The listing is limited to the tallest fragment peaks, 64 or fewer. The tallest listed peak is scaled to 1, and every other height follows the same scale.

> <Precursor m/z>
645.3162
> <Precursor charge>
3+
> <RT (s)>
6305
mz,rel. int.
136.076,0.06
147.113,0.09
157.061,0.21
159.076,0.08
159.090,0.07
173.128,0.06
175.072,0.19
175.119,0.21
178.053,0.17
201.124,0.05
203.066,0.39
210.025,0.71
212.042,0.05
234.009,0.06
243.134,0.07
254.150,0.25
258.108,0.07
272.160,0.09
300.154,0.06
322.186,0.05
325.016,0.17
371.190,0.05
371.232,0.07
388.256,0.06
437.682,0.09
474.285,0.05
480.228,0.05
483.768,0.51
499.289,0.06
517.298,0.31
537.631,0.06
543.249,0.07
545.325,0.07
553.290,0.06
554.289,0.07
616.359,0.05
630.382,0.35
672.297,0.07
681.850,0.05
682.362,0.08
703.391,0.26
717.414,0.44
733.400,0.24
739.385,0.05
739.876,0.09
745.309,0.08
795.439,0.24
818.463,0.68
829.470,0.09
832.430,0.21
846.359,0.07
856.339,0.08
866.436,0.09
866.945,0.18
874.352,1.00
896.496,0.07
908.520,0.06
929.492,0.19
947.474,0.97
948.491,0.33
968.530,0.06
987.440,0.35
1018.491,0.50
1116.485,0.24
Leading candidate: SDEERQEIETSLEQLK [very strong, 99%]
Monoisotopic mass: 1932.9276 Da
Precursor error: -0.4 ppm
Share of listed intensity explained: 43%
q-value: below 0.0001
From protein: YecA family protein (PA1440, Q9I3Q7)
Protein positions: 61-76
Organism: Pseudomonas aeruginosa
Measured neutral mass: 1932.927 Da
Order not fixed by the main ion series: S1-D2, E3-Q6, Q14-L15
Peak identities:
* 874.352 = b7
* 818.463 = y7
* 717.414 = y6
* 203.066 = b2
* 987.440 = b8
* 630.382 = y5
* 517.298 = y4
* 1116.485 = b9
* 175.072 = a2
* 929.492 = y8-H2O
* 866.945 = y14++ M+1
* 866.436 = y14++
* 437.682 = b7++
* 147.113 = y1
* 856.339 = b7-H2O
* 745.309 = b6
* 543.249 = internal-EERQ
* 846.359 = a7
* 371.232 = y3-NH3
* 388.256 = y3
* 499.289 = y4-H2O
* 371.190 = internal-QEI

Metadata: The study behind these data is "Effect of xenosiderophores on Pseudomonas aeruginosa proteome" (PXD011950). The sample was sourced from Pseudomonas aeruginosa PAO1. The sample: strain: PAO1; material: cell lysate; medium: iron-starvation medium. The proteins had been digested by trypsin. Measurements were performed with Q Exactive as the instrument.